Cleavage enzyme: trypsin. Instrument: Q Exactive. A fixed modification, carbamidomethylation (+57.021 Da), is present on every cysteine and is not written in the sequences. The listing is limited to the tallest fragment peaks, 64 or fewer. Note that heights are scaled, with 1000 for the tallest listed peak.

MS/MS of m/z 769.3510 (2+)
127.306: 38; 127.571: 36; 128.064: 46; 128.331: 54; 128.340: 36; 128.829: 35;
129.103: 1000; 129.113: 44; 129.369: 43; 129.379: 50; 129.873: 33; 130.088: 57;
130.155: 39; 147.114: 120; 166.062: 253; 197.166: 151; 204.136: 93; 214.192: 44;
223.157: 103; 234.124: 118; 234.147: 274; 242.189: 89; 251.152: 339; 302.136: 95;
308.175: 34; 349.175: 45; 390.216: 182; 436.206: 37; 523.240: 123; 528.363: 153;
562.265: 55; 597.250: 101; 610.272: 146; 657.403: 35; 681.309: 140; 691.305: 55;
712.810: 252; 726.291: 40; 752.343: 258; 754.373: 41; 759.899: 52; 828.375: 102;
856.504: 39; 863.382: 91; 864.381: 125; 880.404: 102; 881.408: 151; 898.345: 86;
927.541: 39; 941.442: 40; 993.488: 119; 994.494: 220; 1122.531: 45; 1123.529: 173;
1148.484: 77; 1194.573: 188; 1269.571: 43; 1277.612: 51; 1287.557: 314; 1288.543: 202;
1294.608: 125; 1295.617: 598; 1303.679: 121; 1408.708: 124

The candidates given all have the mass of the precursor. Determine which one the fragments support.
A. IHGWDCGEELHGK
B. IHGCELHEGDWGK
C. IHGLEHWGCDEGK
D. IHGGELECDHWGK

B
Match counts for b and y ions: 6 for A, 13 for B, 6 for C and 8 for D.

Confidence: 99%
Fragment assignments: y(1) +K (147.114), y(2) +G (204.136), y(3) +W (390.216), y(5) +GD (562.265), y(6) +E (691.305), y(7) +H (828.375), y(8) +L (941.442), y(11) +GCE (1287.557), y(12)++ +H (712.810), b(2) +IH (251.152), b(3) +G (308.175), b(5) +CE (597.250), b(10) (1148.484), y(1)-H2O (129.103), y(1)-NH3 (130.088), a(2) (223.157)